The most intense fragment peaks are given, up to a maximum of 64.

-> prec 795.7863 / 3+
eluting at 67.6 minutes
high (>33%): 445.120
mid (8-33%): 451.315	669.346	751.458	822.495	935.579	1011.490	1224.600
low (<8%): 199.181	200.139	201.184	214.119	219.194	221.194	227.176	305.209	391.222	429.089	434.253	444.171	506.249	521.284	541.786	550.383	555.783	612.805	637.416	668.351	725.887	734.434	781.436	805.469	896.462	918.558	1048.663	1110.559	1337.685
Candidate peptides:
1) (itraq8)-ESFLDDVNLILANSVK(itraq8) (confident, 99%)
Modifications: an iTRAQ 8-plex tag on the N-terminus and an iTRAQ 8-plex tag on K16; Calculated mass: 2384.3412 Da; Mass error: -1.8 ppm; Matched intensity: 44%; Bond coverage: 15 of 15; Neutral mass: 2384.337 Da; Residues whose order the peaks leave open: none
Annotation: 451.32 is y1, 550.38 is y2, 637.42 is y3, 751.46 is y4, 822.50 is y5, 935.58 is y6, 1048.66 is y7, 434.25 is b1, 521.28 is b2, 668.35 is b3, 781.44 is b4, 896.46 is b5, 1011.49 is b6, 1110.56 is b7, 1224.60 is b8, 1337.69 is b9, 734.43 is y4-NH3, 805.47 is y5-NH3, 918.56 is y6-NH3, 199.18 is int LI-CO, 214.12 is int VN, 227.18 is int LI, 444.17 is int DDVN, 305.21 is intact tag

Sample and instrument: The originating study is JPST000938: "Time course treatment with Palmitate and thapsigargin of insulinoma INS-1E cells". Organism: Rattus rattus. Sample details: material: INS-1E insulinoma cells; strain: INS-1E. The enzyme used for digestion was trypsin. The mass spectrometer used was LTQ Orbitrap Velos, with HCD as the fragmentation method.